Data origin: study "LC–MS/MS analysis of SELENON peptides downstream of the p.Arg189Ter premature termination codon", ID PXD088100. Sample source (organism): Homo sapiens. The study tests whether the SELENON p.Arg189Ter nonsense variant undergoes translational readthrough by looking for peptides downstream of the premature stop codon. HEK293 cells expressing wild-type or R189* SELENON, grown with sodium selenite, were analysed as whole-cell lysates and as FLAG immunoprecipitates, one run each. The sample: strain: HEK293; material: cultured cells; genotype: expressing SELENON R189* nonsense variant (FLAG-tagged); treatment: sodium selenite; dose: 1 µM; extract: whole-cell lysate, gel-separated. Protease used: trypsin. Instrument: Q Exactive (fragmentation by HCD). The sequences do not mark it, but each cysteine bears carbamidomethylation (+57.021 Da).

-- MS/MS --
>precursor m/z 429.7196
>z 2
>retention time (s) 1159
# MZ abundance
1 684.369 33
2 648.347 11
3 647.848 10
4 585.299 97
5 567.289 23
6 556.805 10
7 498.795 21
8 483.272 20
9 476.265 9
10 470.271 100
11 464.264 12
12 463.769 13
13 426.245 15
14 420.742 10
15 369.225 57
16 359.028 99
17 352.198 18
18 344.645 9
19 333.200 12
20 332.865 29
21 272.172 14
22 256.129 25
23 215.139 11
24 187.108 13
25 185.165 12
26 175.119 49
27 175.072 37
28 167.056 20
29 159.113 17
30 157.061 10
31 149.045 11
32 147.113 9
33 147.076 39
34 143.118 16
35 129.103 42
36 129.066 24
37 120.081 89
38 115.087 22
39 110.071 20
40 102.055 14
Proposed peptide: SSVDTPPR
Chance of being right: 99%
Other contenders: none found
Modified residues: none; Molecular formula: C35H59N11O14; Mass error: +0.4 ppm; Share of listed intensity explained: 48%; Cleavages seen: 6 of 7; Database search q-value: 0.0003; Protein match: Male-specific lethal 1 homolog (MSL1, Q68DK7); Location: 392-399; Organism: Homo sapiens; Order not shown by the fragments: none
Labelled peaks: y4 (470.271), y5 (585.299), y3 (369.225), y1 (175.119), a2 (147.076), b2 (175.072), y6 (684.369), b3-H2O (256.129), y5-H2O (567.289), y3-NH3 (352.198), int(SV-CO) (159.113), y2 (272.172), int(SV) (187.108), b2-H2O (157.061)